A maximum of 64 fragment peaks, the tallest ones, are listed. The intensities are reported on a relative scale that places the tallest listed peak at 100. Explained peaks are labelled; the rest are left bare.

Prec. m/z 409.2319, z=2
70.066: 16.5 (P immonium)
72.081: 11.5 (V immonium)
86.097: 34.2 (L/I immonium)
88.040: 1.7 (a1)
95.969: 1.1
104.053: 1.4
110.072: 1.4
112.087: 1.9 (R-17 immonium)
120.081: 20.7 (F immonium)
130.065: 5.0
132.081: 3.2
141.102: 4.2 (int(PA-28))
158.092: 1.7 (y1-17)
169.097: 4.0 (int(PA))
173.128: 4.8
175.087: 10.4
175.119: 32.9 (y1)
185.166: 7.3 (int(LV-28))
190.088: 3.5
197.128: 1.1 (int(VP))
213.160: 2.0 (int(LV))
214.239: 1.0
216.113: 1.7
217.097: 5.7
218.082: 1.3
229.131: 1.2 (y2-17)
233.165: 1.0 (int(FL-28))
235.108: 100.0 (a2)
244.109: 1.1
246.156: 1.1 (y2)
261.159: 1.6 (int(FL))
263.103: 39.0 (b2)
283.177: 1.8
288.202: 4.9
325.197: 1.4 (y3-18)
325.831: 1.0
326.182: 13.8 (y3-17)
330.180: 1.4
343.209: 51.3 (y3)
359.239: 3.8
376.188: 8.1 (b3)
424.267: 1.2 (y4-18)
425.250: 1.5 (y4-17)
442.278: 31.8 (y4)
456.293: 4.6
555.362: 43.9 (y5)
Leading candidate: DFLVPAR
Posterior probability: 99%
Mods: none
Monoisotopic mass: 816.4494 Da
Matched intensity: 88%
Bond coverage: 5 of 6
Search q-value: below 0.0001
From protein: Aspartate--tRNA ligase (aspS, A0ACD4B8C9)
Location: 177-183
Neutral mass: 816.449 Da

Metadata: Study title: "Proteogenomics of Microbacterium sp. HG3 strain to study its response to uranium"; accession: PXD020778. Taxonomy: Microbacterium sp. Sample conditions: strain: HG3. Digestion protease: trypsin. Mass spectrometer: Q Exactive HF.